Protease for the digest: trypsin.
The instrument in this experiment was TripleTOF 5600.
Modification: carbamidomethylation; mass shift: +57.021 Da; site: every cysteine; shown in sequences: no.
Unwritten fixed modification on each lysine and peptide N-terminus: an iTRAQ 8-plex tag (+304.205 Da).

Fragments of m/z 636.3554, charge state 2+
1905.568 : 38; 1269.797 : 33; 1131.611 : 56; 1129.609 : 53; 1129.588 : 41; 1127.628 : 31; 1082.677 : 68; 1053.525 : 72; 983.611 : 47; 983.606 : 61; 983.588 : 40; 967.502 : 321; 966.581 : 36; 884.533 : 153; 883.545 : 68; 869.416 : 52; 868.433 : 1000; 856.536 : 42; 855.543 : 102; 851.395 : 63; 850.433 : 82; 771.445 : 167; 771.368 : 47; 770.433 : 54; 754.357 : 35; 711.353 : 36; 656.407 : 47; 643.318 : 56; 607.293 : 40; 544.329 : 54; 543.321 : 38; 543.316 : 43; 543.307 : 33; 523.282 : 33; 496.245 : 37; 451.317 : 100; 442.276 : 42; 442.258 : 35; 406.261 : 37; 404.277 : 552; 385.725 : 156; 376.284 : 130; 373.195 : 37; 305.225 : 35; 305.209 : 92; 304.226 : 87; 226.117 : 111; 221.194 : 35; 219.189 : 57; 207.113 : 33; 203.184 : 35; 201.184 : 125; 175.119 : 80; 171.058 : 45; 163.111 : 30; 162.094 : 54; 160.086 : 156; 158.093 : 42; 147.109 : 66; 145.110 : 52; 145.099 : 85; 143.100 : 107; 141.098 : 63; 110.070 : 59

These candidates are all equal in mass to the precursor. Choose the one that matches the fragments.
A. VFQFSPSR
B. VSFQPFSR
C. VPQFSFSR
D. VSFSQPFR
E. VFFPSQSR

The answer is VPQFSFSR, option C. Compare the matched b and y ions: 3 for A, 3 for B, 6 for C, 3 for D and 3 for E.

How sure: 0.98
Explained peaks:
868.433,y7
404.277,b1
376.284,a1
305.209,whole tag
850.433,y7-H2O
175.119,y1
851.395,y7-NH3
643.318,y5
771.368,y6
158.093,y1-NH3
496.245,y4
754.357,y6-NH3